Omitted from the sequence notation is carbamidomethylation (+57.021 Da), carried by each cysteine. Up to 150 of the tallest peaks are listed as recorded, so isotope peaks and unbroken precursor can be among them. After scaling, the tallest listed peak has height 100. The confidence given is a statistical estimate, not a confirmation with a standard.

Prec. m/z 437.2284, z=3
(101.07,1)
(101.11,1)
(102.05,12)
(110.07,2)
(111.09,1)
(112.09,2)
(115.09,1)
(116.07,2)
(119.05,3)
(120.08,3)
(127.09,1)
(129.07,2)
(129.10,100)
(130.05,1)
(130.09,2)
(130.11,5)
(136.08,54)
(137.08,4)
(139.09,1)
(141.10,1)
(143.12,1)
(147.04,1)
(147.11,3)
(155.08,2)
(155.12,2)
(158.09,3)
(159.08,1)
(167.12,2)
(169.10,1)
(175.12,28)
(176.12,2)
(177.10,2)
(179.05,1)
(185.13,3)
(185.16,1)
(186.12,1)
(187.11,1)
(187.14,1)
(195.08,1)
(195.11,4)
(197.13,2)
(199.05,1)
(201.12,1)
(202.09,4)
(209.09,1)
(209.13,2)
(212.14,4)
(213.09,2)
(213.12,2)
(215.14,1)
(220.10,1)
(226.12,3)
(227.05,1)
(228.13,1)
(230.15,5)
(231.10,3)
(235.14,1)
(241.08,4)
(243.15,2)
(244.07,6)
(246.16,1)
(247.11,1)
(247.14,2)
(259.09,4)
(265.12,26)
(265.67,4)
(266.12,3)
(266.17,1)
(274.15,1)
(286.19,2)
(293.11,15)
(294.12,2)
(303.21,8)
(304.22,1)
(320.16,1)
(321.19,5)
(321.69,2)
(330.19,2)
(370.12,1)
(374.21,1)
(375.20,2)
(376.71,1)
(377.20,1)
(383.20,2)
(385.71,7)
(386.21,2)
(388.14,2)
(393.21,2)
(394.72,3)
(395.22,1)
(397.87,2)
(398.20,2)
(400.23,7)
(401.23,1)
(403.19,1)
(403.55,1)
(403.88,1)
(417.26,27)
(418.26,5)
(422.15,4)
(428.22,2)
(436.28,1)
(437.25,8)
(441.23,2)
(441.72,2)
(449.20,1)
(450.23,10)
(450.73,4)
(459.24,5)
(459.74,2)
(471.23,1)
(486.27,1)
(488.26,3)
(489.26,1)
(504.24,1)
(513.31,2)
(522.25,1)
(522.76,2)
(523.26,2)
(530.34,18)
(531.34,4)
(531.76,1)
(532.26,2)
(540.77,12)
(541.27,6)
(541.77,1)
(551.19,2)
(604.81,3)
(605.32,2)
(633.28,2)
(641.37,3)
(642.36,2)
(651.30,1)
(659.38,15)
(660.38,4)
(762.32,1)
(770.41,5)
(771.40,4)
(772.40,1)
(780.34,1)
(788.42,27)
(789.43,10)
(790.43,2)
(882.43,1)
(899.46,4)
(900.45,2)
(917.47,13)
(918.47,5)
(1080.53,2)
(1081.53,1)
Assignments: 101.11 [imm K], 102.05 [imm E], 112.09 [imm R-NH3], 136.08 [imm Y], 137.08 [imm Y 13C], 158.09 [y1-NH3], 175.12 [y1], 176.12 [y1 13C], 209.13 [y3^2], 212.14 [b2-H2O], 213.12 [b2-NH3], 228.13 [int(IN)], 230.15 [b2], 231.10 [int(EE-CO)], 241.08 [int(EE-H2O)], 243.15 [int(NK)], 259.09 [int(EE)], 265.12 [int(YE-CO)], 265.67 [y4^2], 266.12 [int(YE-CO) 13C], 266.17 [y4^2 13C], 286.19 [y2-NH3], 293.11 [int(YE)], 294.12 [int(YE) 13C], 303.21 [y2], 304.22 [y2 13C], 321.19 [y5-H2O^2], 321.69 [y5-H2O^2 13C], 330.19 [y5^2], 370.12 [int(EEE-H2O)], 375.20 [b3-H2O], 385.71 [y6-H2O^2], 386.21 [y6-H2O^2 13C], 388.14 [int(EEE)], 393.21 [b3], 394.72 [y6^2], 395.22 [y6^2 13C], 400.23 [y3-NH3], 401.23 [y3-NH3 13C], 403.55 [y9^3], 403.88 [y9^3 13C], 417.26 [y3], 418.26 [y3 13C], 422.15 [int(YEE)], 450.23 [y7-H2O^2], 450.73 [y7-H2O^2 13C], 459.24 [y7^2], 459.74 [y7^2 13C], 513.31 [y4-NH3], 522.25 [b4], 530.34 [y4], 531.34 [y4 13C], 531.76 [y8-H2O^2], 532.26 [y8-NH3^2], 540.77 [y8^2], 541.27 [y8^2 13C], 541.77 [y8^2 13C2], 551.19 [int(YEEE)], 604.81 [y9^2], 605.32 [y9^2 13C], 633.28 [b5-H2O], 641.37 [y5-H2O], 651.30 [b5], 659.38 [y5], 660.38 [y5 13C], 770.41 [y6-H2O], 771.40 [y6-NH3], 780.34 [b6], 788.42 [y6], 789.43 [y6 13C], 790.43 [y6 13C2], 899.46 [y7-H2O], 917.47 [y7], 918.47 [y7 13C], 1080.53 [y8], 1081.53 [y8 13C]
Top candidate: TKYEEEINKR, 99%
Mods: none
Molecular formula: C56H92N16O20
Theoretical neutral mass: 1308.6674 Da
Precursor error: -3.1 ppm
Explained intensity: 66%
From protein: Keratin, type II cytoskeletal 4 (KRT4, P19013)
Measured neutral mass: 1308.663 Da
Residues whose order the peaks leave open: none

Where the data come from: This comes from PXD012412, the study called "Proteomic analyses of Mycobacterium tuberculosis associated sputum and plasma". The study covers Mycobacterium tuberculosis and Homo sapiens. Proteins digested by filter-aided sample preparation (FASP) with trypsin; shotgun LC-MS/MS on an Ultimate 3000 nano-LC coupled to a Q Exactive mass spectrometer, data-dependent acquisition. Experimental condition: extract: FASP tryptic digest. Proteins were proteolysed with trypsin. Instrument = Q Exactive; fragmentation = HCD.